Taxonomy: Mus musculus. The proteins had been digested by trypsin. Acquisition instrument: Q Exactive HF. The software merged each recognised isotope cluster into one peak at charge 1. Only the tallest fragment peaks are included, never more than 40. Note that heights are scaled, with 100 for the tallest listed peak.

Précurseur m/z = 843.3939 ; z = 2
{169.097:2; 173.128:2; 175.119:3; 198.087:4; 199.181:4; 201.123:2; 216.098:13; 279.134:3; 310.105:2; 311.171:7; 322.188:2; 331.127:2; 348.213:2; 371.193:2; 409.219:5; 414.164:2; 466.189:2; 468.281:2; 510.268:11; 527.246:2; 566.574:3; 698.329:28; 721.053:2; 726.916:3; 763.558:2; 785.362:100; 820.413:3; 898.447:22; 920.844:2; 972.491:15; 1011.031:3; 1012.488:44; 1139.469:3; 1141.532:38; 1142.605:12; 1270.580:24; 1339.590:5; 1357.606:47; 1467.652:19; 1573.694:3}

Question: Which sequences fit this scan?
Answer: LSQSEENISGMTSFR [0.99]

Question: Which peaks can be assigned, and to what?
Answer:
y1 175.119
y2 322.188
y3 409.219
y4 510.268
y6 698.329
y7 785.362
y8 898.447
y9 1012.488
y10 1141.532
y11 1270.580
y12 1357.606
b2 201.123
y12-H2O 1339.590
y13-H2O 1467.652
b3-H2O 311.171
b5-H2O 527.246
a2 173.128
int(SQ-H2O) 198.087
int(SQ) 216.098